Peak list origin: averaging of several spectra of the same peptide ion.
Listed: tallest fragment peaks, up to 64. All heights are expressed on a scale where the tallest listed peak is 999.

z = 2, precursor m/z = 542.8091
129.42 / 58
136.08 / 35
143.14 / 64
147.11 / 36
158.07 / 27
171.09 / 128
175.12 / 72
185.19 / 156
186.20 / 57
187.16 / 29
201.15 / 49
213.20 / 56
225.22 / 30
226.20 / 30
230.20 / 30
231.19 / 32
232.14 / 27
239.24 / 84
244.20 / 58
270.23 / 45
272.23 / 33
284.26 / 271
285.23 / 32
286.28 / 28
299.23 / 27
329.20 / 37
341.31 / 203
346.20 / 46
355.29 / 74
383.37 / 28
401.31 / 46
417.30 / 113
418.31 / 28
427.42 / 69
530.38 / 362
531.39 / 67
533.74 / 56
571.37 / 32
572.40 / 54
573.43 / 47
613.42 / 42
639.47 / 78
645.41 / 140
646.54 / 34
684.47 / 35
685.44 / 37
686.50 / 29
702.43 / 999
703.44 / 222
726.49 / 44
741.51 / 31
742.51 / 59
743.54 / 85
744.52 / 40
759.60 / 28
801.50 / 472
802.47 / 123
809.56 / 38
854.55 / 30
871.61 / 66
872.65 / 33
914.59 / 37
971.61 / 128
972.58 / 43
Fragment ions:
  143.14 a2+
  171.09 b2+
  175.12 y1+
  284.26 b3+
  329.20 y3-NH3+
  346.20 y3+
  355.29 a4+
  383.37 b4+
  401.31 y8++
  417.30 y4+
  418.31 y4+ isotope
  530.38 y5+
  531.39 y5+ isotope
  645.41 y6+
  646.54 y6+ isotope
  684.47 y7-H2O+
  685.44 y7-NH3+
  702.43 y7+
  703.44 y7+ isotope
  801.50 y8+
  802.47 y8+ isotope
  914.59 y9+
  971.61 y10+
  972.58 y10+ isotope
Possible identities: {"LGLVGDLANGR": "99%"}
Modifications: none | Formula: C46H81N15O15 | Calculated mass: 1083.6037 Da | Share of listed intensity explained: 64% | Backbone bonds with an ion: 9 of 10 | Order not shown by the fragments: N9-G10

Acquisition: Organism of origin: Zea mays. Spectra were acquired by HCD fragmentation. Fragments were measured at unit resolution, so match them within 0.5 m/z.